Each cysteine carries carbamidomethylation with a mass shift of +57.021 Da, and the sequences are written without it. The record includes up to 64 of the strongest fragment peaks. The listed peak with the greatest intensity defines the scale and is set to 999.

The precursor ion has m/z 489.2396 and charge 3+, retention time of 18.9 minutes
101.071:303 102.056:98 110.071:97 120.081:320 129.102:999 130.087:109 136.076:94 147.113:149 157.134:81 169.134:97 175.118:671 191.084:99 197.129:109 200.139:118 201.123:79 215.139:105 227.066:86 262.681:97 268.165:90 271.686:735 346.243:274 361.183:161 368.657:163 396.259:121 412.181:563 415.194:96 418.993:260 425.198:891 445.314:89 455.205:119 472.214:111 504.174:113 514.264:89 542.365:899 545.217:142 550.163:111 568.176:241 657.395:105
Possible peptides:
1. M[Oxidation]AM[Oxidation]DSLQDPVAKK	99%
Mods: oxidation on M1 and oxidation on M3
Elemental formula: C60H104N16O22S2
Calculated mass: 1464.6953 Da
Precursor error: +1.2 ppm
Bond coverage: 6 of 12
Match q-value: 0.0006
From protein: Soluble lytic murein transglycosylase SdpA (sdpA, A0A0H3C7P1)
Location: 76-88
Organism: Caulobacter vibrioides
Neutral mass: 1464.697 Da
Order not shown by the fragments: M1-S5, L6-Q7, A11-K12
Fragment annotation: y1 (147.113); y3 (346.243); y4 (445.314); y5 (542.365); y5^2 (271.686); y6 (657.395); b5 (568.176); y1-H2O (129.102); y1-NH3 (130.087); b5-CH4SO (504.174); b5-H2O (550.163); a2 (191.084); internal-PVA (268.165); internal-PVAK (396.259); imm. Q (101.071)

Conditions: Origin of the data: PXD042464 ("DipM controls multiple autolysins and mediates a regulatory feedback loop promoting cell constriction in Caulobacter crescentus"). The sample under study is from Caulobacter vibrioides. Experimental condition: strain: NA1000 derivative; material: cells; extract: anti-FLAG co-immunoprecipitation after formaldehyde crosslinking. Digest: trypsin. Instrument used: Q Exactive Plus. Fragmentation used: HCD.